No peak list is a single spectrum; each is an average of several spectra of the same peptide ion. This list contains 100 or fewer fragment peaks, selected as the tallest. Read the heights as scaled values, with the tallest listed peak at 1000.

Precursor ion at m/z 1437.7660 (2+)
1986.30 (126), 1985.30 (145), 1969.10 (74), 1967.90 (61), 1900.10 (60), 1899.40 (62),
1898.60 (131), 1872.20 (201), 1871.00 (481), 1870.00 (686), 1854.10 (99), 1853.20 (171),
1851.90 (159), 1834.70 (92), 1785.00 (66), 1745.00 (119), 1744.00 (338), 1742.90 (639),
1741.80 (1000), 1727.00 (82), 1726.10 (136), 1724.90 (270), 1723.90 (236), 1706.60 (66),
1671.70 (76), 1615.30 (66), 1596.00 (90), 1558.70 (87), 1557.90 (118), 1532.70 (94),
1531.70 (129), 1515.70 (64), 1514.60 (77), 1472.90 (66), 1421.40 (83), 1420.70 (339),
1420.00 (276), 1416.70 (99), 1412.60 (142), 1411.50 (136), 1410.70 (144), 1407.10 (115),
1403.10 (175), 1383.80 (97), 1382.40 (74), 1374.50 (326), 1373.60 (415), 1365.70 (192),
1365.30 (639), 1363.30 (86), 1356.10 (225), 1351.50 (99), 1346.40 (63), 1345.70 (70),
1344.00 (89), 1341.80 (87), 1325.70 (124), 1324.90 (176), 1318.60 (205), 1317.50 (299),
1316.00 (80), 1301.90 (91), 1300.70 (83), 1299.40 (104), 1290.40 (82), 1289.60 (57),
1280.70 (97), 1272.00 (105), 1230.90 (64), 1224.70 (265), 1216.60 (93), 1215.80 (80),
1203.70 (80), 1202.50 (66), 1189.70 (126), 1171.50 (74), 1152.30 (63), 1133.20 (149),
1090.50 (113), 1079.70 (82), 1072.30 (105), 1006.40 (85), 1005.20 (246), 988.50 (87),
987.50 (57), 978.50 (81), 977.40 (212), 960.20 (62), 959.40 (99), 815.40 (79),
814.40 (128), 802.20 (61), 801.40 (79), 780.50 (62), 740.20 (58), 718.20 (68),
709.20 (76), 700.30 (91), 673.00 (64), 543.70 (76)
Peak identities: y7 = 814.40 | y9 +LY = 1090.50 | y10 +L = 1203.70 | y11 +N = 1317.50 | y13 +TI = 1531.70 | y15 +PL = 1741.80 | y16 +K = 1870.00 | y22++ = 1224.70 | b7 = 718.20 | b10 +TAD = 1005.20 | b11 +K = 1133.20 | b15 = 1557.90 | b16 +N = 1671.70 | b17 +L = 1785.00 | y8-H2O = 959.40 | y12-H2O = 1412.60 | y13-NH3 = 1514.60 | y16-H2O = 1851.90 | y17-NH3 = 1967.90 | b8-H2O = 801.40 | b10-H2O = 987.50 | a12 = 1202.50 | y6 or b7-H2O = 700.30 | y8 or a10 = 977.40 | y7 13C = 815.40 | y11 13C = 1318.60 | y13-NH3 13C = 1515.70 | y13 13C = 1532.70 | y15 13C = 1742.90 | y16 13C = 1871.00 | y17-NH3 13C = 1969.10
Proposed peptide: LLAEAGYTADKPLTINLLYNTSDLHK
Assignment confidence: almost certain, 99%
PTMs: none | Cleavages seen: 9 of 25 | Stretches of unproven order: L1-E4, A5-Y7, T8-D10, P12-L13, T14-I15, L18-Y19, N20-K26

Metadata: Sample: Escherichia coli. The technique used to fragment the peptides was CID. Fragment masses are of low resolution, good to about 0.5 m/z.